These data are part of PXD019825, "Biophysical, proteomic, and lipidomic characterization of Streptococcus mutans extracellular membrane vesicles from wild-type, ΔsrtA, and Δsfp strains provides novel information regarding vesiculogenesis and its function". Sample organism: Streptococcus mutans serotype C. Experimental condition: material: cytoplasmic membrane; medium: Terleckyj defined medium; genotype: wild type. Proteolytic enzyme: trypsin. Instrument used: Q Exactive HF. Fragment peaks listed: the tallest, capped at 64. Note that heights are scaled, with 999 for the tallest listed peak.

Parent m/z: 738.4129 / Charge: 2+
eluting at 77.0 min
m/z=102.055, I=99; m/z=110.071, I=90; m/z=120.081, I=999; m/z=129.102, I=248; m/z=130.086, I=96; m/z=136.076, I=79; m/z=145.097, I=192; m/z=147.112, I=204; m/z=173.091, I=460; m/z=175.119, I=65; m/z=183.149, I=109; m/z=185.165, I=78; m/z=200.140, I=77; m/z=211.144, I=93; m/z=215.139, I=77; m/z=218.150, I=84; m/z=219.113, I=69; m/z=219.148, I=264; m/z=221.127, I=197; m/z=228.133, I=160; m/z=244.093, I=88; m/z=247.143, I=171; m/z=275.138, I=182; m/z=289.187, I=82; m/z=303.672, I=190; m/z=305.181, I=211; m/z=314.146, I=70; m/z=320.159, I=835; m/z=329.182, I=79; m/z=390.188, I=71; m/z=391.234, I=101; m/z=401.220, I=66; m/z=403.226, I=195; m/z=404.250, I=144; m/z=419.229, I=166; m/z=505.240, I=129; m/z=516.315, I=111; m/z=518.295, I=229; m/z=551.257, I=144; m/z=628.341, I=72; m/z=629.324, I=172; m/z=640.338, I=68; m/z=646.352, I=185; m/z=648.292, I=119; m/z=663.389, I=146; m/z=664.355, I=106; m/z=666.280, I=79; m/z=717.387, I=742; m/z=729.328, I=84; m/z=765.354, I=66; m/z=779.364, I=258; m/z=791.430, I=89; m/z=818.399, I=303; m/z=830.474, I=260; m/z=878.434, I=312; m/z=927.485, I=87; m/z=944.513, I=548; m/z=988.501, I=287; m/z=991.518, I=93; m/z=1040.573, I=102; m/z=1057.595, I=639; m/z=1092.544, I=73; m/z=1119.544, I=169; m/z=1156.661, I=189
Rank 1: TAFVLNIAQNVGTK
Certainty: almost certain, 99%
Modifications: none | Elemental formula: C66H110N18O20 | Mass error: -2.1 ppm | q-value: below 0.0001 | Protein: Replicative DNA helicase (dnaB, A0AAX1K1S2) | Taxon: Streptococcus mutans
What each peak is:
m/z=102.055, I=99 (unknown); m/z=110.071, I=90 (unknown); m/z=120.081, I=999 (F immonium); m/z=129.102, I=248 (y1-H2O+); m/z=130.086, I=96 (y1-NH3+); m/z=136.076, I=79 (unknown); m/z=145.097, I=192 (a2+); m/z=147.112, I=204 (y1+); m/z=173.091, I=460 (b2+); m/z=175.119, I=65 (unknown); m/z=183.149, I=109 (unknown); m/z=185.165, I=78 (unknown); m/z=200.140, I=77 (internal-LN-CO); m/z=211.144, I=93 (unknown); m/z=215.139, I=77 (unknown); m/z=218.150, I=84 (unknown); m/z=219.113, I=69 (internal-AF); m/z=219.148, I=264 (internal-FV-CO); m/z=221.127, I=197 (unknown); m/z=228.133, I=160 (internal-LN); m/z=244.093, I=88 (unknown); m/z=247.143, I=171 (internal-FV); m/z=275.138, I=182 (unknown); m/z=289.187, I=82 (unknown); m/z=303.672, I=190 (unknown); m/z=305.181, I=211 (y3+); m/z=314.146, I=70 (internal-AQN); m/z=320.159, I=835 (b3+); m/z=329.182, I=79 (unknown); m/z=390.188, I=71 (unknown); m/z=391.234, I=101 (a4+); m/z=401.220, I=66 (b4-H2O+); m/z=403.226, I=195 (unknown); m/z=404.250, I=144 (y4+); m/z=419.229, I=166 (b4+); m/z=505.240, I=129 (unknown); m/z=516.315, I=111 (unknown); m/z=518.295, I=229 (y5+); m/z=551.257, I=144 (unknown); m/z=628.341, I=72 (b6-H2O+); m/z=629.324, I=172 (b6-NH3+); m/z=640.338, I=68 (unknown); m/z=646.352, I=185 (b6+); m/z=648.292, I=119 (unknown); m/z=663.389, I=146 (unknown); m/z=664.355, I=106 (unknown); m/z=666.280, I=79 (unknown); m/z=717.387, I=742 (y7+); m/z=729.328, I=84 (unknown); m/z=765.354, I=66 (unknown); m/z=779.364, I=258 (unknown); m/z=791.430, I=89 (unknown); m/z=818.399, I=303 (unknown); m/z=830.474, I=260 (b8+); m/z=878.434, I=312 (unknown); m/z=927.485, I=87 (y9-NH3+); m/z=944.513, I=548 (y9+); m/z=988.501, I=287 (unknown); m/z=991.518, I=93 (unknown); m/z=1040.573, I=102 (y10-NH3+); m/z=1057.595, I=639 (y10+); m/z=1092.544, I=73 (unknown); m/z=1119.544, I=169 (unknown); m/z=1156.661, I=189 (y11+)
Looks chimeric with: LGEHNIDVLEGNEQFINAAK/3 at m/z 737.70, with 218.150 y2+ | 289.187 y3+ | 403.226 y4+ | 516.315 y5+ | 551.257 b5+ | 779.364 b7+ | 878.434 b8+ | 991.518 b9+